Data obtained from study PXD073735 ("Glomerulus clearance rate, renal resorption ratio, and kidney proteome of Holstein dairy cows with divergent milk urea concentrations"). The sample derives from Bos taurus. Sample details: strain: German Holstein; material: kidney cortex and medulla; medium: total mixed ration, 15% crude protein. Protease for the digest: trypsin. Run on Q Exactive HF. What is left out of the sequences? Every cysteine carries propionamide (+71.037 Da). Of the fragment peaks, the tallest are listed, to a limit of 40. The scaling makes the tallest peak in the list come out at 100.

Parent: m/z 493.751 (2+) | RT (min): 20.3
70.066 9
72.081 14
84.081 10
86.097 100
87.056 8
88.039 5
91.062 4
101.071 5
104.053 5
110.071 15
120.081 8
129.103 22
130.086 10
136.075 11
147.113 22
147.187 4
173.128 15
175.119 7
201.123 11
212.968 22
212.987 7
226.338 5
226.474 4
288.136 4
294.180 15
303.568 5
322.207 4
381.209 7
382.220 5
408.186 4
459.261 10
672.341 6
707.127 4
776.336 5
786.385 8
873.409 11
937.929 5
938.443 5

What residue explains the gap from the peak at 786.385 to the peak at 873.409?
The difference is 87.024, which corresponds to serine (S), residue mass 87.032.

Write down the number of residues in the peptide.
8 residues in total.

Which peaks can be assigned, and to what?
84.081 [imm. K-NH3], 86.097 [imm. L/I], 87.056 [imm. N], 101.071 [imm. Q], 129.103 [y1-H2O], 130.086 [y1-NH3], 136.075 [imm. Y], 147.113 [y1], 173.128 [a2], 201.123 [b2], 381.209 [y3], 672.341 [y5], 786.385 [y6], 873.409 [y7]

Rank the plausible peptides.
LSNYQAYK (high, 99%)

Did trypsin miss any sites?
No site was missed.